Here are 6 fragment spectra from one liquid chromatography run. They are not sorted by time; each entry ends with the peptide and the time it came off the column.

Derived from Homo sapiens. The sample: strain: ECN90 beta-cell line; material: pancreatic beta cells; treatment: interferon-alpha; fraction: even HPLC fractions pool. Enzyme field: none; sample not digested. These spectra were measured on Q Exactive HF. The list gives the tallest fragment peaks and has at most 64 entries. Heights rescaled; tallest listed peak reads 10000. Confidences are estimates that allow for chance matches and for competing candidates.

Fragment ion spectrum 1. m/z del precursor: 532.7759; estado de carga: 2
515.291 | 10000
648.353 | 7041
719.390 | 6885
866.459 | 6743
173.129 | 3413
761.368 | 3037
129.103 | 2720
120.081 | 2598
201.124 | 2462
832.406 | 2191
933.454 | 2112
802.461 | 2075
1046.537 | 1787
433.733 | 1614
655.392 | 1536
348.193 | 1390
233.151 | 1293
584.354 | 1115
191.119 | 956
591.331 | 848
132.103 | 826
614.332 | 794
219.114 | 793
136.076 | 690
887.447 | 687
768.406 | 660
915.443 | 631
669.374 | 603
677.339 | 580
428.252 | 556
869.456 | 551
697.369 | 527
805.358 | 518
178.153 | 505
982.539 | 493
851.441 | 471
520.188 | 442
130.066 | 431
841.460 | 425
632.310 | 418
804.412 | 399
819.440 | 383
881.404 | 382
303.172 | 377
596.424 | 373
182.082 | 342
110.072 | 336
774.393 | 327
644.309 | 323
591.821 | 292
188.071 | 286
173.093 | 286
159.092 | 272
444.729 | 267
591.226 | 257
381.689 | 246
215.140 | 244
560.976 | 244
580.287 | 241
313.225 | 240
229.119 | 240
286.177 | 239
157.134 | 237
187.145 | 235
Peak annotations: y1 +L at 132.103, y2 +T at 233.151, b3 +KLA at 313.225, b4 +D at 428.252, b5 +W at 614.332, b6 +M[Oxidation] at 761.368, b7 +A at 832.406, b8 +T at 933.454, y2-H2O at 215.140, y3-H2O at 286.177, y7-H2O at 805.358, b6-CH4SO at 697.369, b7-CH4SO at 768.406, b8-CH4SO at 869.456, b8-H2O at 915.443, a7 at 804.412, immonium W at 159.092
Peptide candidates:
1. KLADWM[Oxidation]ATL (very strong)
RT: 62.7 min

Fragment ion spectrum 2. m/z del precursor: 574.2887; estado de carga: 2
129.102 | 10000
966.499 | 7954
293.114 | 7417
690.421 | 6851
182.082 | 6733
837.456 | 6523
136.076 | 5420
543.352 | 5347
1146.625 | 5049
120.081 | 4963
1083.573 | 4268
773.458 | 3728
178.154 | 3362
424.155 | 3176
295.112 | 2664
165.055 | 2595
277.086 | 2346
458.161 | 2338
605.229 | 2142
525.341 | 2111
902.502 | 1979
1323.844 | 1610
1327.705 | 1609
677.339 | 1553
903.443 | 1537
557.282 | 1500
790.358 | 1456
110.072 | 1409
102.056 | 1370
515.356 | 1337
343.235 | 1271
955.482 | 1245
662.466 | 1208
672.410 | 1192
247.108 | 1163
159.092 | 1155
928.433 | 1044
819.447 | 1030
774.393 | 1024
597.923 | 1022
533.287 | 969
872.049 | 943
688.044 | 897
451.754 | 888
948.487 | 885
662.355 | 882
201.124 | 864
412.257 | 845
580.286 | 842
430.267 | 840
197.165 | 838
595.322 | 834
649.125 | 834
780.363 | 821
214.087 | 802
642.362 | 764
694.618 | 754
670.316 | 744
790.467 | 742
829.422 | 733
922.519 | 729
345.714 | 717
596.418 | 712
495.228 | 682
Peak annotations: y1 +Y at 182.082, y3 +M[Oxidation]E at 458.161, y4 +F at 605.229, b3 +KTL at 343.235, b4 +S at 430.267, b5 +I at 543.352, b6 +F at 690.421, b6^2 at 345.714, b7 +M[Oxidation] at 837.456, b8 +E at 966.499, y2-H2O at 293.114, y8-CH4SO at 955.482, b4-H2O at 412.257, b5-H2O at 525.341, b6-H2O at 672.410, b7-CH4SO at 773.458, b7-H2O at 819.447, b8-CH4SO at 902.502, b8-H2O at 948.487, a5 at 515.356, internal LS at 201.124, internal M[Oxidation]E at 277.086, internal FM[Oxidation] at 295.112, internal FM[Oxidation]E at 424.155, internal SIFM[Oxidation] at 495.228, immonium E at 102.056, immonium F at 120.081, immonium Y at 136.076
Peptide candidates:
1. KTLSIFM[Oxidation]EY (very strong)
RT: 63.8 min

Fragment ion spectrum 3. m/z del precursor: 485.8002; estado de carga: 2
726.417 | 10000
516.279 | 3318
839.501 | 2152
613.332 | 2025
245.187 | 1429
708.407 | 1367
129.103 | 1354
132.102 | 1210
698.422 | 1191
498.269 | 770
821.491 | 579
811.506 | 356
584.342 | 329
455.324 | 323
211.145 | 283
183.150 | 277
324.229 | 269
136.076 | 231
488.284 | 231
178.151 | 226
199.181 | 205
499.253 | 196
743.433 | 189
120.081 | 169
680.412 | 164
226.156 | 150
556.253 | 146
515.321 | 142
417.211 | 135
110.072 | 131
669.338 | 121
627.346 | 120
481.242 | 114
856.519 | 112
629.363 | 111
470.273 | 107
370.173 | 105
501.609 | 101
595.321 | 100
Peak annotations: y1 +L at 132.102, y2 +I at 245.187, y4 +PI at 455.324, b4 at 417.211, b5 +V at 516.279, b6 +P at 613.332, b7 +I at 726.417, b8 +I at 839.501, b5-H2O at 498.269, b5-NH3 at 499.253, b6-H2O at 595.321, b7-H2O at 708.407, b8-H2O at 821.491, a5 at 488.284, a7 at 698.422, a8 at 811.506, internal PI-CO at 183.150, internal PI at 211.145, internal PII at 324.229
Peptide candidates:
1. KSNSVPIIL (very strong)
RT: 57.9 min

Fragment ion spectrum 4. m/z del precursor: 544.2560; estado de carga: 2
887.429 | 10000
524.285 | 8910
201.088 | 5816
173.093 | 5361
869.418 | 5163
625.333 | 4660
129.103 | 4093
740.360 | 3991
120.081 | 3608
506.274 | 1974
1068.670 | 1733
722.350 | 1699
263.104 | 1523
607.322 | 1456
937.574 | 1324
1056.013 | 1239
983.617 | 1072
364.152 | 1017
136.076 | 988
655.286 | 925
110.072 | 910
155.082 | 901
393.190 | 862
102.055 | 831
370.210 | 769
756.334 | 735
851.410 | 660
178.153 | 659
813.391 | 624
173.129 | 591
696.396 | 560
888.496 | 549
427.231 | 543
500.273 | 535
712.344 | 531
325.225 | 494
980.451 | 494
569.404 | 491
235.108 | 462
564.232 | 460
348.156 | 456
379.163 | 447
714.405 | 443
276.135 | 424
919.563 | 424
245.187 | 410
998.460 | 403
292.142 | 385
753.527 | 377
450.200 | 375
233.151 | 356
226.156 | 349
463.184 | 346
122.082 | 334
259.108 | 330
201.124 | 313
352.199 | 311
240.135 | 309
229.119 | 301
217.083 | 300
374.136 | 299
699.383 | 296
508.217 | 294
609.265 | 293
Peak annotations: y2 +TL at 233.151, y3 +H at 370.210, y4 +G at 427.231, y5 +P at 524.285, y6 +T at 625.333, y7 +D at 740.360, y8 +F at 887.429, b2 +AE at 201.088, b3 +F at 348.156, b4 +D at 463.184, b5 +T at 564.232, y3-H2O at 352.199, y5-H2O at 506.274, y6-H2O at 607.322, y7-H2O at 722.350, y8-H2O at 869.418, y9-H2O at 998.460, a2 at 173.093, internal PG at 155.082, internal DT at 217.083, internal FD-CO at 235.108, internal FD at 263.104, internal PGH at 292.142, internal FDT at 364.152, internal TPGH at 393.190, immonium E at 102.055, immonium H at 110.072, immonium F at 120.081
Peptide candidates:
1. AEFDTPGHTL (very strong)
RT: 49.8 min

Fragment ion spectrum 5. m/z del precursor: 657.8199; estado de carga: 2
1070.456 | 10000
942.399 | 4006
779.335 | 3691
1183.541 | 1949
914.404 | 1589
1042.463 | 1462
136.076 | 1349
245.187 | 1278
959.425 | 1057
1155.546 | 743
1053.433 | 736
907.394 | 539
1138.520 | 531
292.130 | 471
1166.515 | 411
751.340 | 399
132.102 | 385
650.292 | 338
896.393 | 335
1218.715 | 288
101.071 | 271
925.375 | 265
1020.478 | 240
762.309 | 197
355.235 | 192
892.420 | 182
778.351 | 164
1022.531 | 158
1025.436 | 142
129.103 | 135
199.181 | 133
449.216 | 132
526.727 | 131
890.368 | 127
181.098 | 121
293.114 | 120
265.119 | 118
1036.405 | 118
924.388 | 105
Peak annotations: y1 +I at 132.102, y2 +L at 245.187, y8 at 1022.531, b2 +YE at 293.114, b3 +R at 449.216, b5 +SN at 650.292, b6 +E at 779.335, b7 +Y at 942.399, b8 +Q at 1070.456, b9 +L at 1183.541, y3-H2O at 355.235, b6-NH3 at 762.309, b7-H2O at 924.388, b7-NH3 at 925.375, b8-NH3 at 1053.433, b8-H2O^2 at 526.727, b9-NH3 at 1166.515, a2 at 265.119, a6 at 751.340, a7 at 914.404, a8 at 1042.463, a9 at 1155.546, internal YQ at 292.130, immonium Q at 101.071, immonium Y at 136.076
Peptide candidates:
1. YERSNEYQLI (very strong)
RT: 54.0 min

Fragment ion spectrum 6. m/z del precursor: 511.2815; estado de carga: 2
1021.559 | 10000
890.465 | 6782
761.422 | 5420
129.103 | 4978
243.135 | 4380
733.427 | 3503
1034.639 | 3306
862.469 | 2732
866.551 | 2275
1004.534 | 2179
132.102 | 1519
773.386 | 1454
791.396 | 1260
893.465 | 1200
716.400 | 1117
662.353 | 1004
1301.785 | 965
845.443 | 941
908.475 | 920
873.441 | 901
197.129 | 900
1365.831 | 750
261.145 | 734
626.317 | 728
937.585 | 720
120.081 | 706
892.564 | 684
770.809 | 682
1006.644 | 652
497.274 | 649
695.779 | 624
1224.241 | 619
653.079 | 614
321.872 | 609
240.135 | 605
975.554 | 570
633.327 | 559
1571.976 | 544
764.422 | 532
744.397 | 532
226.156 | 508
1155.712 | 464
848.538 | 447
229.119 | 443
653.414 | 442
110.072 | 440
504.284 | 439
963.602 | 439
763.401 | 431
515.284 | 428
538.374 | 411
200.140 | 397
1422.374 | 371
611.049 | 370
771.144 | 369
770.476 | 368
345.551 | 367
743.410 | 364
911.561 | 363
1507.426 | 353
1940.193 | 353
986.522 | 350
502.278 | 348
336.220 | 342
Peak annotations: y1 +I at 132.102, y2 +E at 261.145, y6 at 764.422, y7 +E at 893.465, b4 at 515.284, b5 +F at 662.353, b6 +V at 761.422, b7 +E at 890.465, y2-H2O at 243.135, b2-H2O at 240.135, b4-H2O at 497.274, b6-H2O at 743.410, b6-NH3 at 744.397, b7-NH3 at 873.441, a6 at 733.427, a7 at 862.469, prec-H2O^2 at 502.278, prec at 1021.559, internal KEFV at 504.284, immonium F at 120.081
Peptide candidates:
1. KEKEFVEI (very strong)
RT: 41.8 min